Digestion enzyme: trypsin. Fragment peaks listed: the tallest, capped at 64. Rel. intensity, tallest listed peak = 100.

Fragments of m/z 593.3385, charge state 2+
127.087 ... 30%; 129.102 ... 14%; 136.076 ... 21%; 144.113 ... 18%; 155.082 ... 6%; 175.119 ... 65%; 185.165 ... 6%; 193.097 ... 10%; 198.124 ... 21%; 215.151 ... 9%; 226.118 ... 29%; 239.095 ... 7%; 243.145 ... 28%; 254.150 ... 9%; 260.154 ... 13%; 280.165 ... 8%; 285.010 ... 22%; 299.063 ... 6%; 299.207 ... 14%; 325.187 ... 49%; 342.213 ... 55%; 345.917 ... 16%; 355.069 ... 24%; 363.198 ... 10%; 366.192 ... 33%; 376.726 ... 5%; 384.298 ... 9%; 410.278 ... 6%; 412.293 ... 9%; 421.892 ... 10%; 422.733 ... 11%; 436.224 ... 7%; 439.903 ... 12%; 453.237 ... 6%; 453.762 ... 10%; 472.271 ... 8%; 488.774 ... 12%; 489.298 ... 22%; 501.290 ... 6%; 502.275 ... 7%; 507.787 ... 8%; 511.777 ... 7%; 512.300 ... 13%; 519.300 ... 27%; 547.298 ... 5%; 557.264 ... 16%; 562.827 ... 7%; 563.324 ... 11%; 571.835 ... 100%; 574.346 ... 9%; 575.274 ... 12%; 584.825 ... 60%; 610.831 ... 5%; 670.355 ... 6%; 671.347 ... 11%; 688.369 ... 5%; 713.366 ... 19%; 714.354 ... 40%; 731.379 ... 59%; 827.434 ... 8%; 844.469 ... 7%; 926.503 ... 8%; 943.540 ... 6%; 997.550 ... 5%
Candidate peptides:
1. K(carb)AVIPDTSRR, probability 70%
2. (carb)-KAVIPDTSRR, probability 15%
Positional isomers that this scan does not fully resolve.
From protein: 60S ribosomal protein L3 (PTSG_12049, F2U659) | Protein's organism: Salpingoeca rosetta
What each peak is (top candidate): 175.119 = y(1); 519.300 = y(4); 731.379 = y(6); 366.192 = y(6)++; 844.469 = y(7); 422.733 = y(7)++; 943.540 = y(8); 472.271 = y(8)++; 507.787 = y(9)++; 243.145 = b(2); 342.213 = b(3); 501.290 = y(4)-H2O; 502.275 = y(4)-NH3; 713.366 = y(6)-H2O; 714.354 = y(6)-NH3; 827.434 = y(7)-NH3; 926.503 = y(8)-NH3; 997.550 = y(9)-NH3; 226.118 = b(2)-NH3; 325.187 = b(3)-NH3; 144.113 = a(1); 215.151 = a(2); 584.825 = p-NH3++; 557.264 = internal PDTSR